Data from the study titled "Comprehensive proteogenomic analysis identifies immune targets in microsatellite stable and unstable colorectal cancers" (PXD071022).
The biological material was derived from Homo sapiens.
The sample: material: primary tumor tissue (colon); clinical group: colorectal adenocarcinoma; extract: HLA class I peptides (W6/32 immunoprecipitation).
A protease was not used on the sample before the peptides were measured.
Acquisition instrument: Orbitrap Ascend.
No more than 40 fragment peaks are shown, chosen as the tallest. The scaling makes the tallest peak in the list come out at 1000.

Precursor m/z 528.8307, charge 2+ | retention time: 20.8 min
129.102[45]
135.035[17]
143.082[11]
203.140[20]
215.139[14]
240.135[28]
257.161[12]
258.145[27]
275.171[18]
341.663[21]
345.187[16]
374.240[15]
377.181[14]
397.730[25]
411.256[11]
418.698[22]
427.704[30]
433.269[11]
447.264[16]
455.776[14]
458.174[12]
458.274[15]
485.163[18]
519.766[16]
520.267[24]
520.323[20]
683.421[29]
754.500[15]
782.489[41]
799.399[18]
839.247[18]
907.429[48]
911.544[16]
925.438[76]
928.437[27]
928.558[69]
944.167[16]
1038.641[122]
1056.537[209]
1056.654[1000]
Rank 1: STRIPKVQK (probable)
PTMs: none
Chemical formula: C46H85N15O13
Theoretical neutral mass: 1055.6451 Da
Precursor mass error: +1.6 ppm
Share of listed intensity explained: 58%
Backbone bonds with an ion: 5 of 8
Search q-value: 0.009
Peak identities: 129.102 -> y1-H2O | 257.161 -> y2-H2O | 258.145 -> y2-NH3 | 275.171 -> y2 | 345.187 -> b3 | 374.240 -> y3 | 447.264 -> b8-NH3²⁺ | 455.776 -> b8²⁺ | 458.274 -> b4 | 520.323 -> parent-NH3²⁺ | 683.421 -> b6 | 782.489 -> b7 | 1056.654 -> parent